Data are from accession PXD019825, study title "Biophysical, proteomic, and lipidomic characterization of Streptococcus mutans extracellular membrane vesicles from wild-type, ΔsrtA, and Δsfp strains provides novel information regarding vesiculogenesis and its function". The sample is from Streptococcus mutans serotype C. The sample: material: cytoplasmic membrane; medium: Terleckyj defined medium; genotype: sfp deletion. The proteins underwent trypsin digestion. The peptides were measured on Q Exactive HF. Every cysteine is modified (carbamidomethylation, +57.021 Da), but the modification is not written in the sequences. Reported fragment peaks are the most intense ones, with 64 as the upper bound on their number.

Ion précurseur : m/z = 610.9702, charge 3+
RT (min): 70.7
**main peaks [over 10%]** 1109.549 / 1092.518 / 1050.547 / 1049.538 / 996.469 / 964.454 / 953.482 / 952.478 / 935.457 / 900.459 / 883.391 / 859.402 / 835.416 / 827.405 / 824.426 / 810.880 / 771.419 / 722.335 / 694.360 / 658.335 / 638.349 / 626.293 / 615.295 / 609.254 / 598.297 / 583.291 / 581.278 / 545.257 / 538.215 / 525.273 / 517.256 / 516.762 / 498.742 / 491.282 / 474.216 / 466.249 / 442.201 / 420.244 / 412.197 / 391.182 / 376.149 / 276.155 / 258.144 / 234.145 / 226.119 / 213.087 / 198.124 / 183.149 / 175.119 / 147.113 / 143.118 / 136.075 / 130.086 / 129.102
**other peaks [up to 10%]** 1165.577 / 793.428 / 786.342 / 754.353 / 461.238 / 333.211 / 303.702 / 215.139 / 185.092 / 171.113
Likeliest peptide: LPDYLHQELLAM[Oxidation]DEK
Posterior probability: 99%
Molecular formula: C81H127N19O27S | Theoretical neutral mass: 1829.8870 Da | Bond coverage: 12 of 14 | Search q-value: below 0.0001 | Source protein: Phosphoglucomutase (IGS65_002860, A0AAX1K4R5) | Position in protein: 16-30 | Taxon: Streptococcus mutans | Precursor neutral mass: 1829.889 Da
Assignments: 129.10 -> y1-18 | 130.09 -> y1-17 | 136.08 -> imm. Y | 147.11 -> y1 | 183.15 -> a2 | 258.14 -> y2-18 | 276.16 -> y2 | 376.15 -> internal PDY | 391.18 -> y3 | 474.22 -> y8-17^2 | 498.74 -> b8^2 | 538.22 -> y4 | 545.26 -> y5-64 | 583.29 -> y10-64^2 | 609.25 -> y5 | 615.30 -> y10^2 | 626.29 -> internal PDYLH | 638.35 -> b11-18^2 | 658.34 -> y6-64 | 722.34 -> y6 | 754.35 -> internal PDYLHQ | 771.42 -> y7-64 | 810.88 -> y13^2 | 827.41 -> y14-64^2 | 835.42 -> y7 | 859.40 -> y14^2 | 900.46 -> y8-64 | 964.45 -> y8 | 996.47 -> b8 | 1092.52 -> y9 | 1109.55 -> b9 | 1165.58 -> y10-64